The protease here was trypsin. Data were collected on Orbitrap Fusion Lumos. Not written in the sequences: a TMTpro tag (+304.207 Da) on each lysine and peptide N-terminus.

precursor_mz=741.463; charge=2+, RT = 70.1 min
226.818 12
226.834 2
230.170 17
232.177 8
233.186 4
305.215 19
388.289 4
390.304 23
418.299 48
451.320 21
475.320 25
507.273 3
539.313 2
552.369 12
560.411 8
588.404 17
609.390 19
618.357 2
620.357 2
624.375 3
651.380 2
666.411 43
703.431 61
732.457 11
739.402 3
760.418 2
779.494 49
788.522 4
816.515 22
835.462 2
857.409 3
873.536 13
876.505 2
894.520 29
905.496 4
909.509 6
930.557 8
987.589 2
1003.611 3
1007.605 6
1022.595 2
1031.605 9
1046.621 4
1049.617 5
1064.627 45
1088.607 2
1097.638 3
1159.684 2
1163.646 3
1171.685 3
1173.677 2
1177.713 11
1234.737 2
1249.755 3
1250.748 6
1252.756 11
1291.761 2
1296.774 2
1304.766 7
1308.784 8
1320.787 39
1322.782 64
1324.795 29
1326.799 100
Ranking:
- IGIDLGGTK (0.50)
- IGLDLGGTK (0.50)
Neutral mass: 1480.911 Da
Peak labels (best match): cleaved tag at 305.215, a1 at 390.304, b1 at 418.299, y1 at 451.320, b2 at 475.320, y2 at 552.369, a3 at 560.411, b3 at 588.404, y3 at 609.390, y4 at 666.411, b4 at 703.431, precursor-H2O++ at 732.457, y5 at 779.494, a5 at 788.522, b5 at 816.515, b6 at 873.536, y6-H2O at 876.505, y6 at 894.520, b7 at 930.557, a8 at 1003.611, y7 at 1007.605, b8 at 1031.605, y8-H2O at 1046.621, y8 at 1064.627